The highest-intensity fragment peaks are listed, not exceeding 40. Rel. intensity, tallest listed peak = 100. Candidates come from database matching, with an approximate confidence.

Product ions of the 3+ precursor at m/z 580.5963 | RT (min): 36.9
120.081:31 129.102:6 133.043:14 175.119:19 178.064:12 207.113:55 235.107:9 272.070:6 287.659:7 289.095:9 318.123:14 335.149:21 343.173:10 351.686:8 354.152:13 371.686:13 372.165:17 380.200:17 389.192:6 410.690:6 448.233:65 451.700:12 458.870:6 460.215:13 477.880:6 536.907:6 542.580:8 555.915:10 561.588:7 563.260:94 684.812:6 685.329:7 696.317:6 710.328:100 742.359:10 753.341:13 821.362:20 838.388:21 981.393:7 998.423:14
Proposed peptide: SFHK[GG]QC[Carbamidomethyl]QFDIC[Carbamidomethyl]R
Estimated confidence: secure, 99%
Chemical formula: C73H110N24O22S2; Calculated monoisotopic mass: 1738.7668 Da; Precursor error: +0.2 ppm; Explained intensity: 81%; Bond coverage: 9 of 11; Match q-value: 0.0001; Order taken from the database: S1-F2, K4-Q5
Annotated peaks: y(5) 710.328 | y(4) 563.260 | y(3) 448.233 | a(2) 207.113 | immonium F 120.081 | y(2) 335.149 | y(6) 838.388 | y(6)-NH3 821.362 | y(1) 175.119 | b(3) 372.165 | y(7) 998.423 | immonium C(cam) 133.043 | y(2)-NH3 318.123 | b(5)++ 371.686 | b(3)-H2O 354.152 | y(10)++ 753.341 | b(6)++ 451.700 | b(5) 742.359 | b(2) 235.107 | int(QC[Carbamidomethyl]) 289.095 | y(7)-NH3 981.393 | y(6)-H2O++ 410.690 | y(9)++ 684.812

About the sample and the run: Taxon: Mus musculus. Sample conditions: material: macrophages; treatment: interleukin-4; extract: K-ε-GG ubiquitin remnant peptide enrichment. Enzymatic digestion was performed using trypsin. For these measurements the instrument was Q Exactive and fragmentation was done by HCD.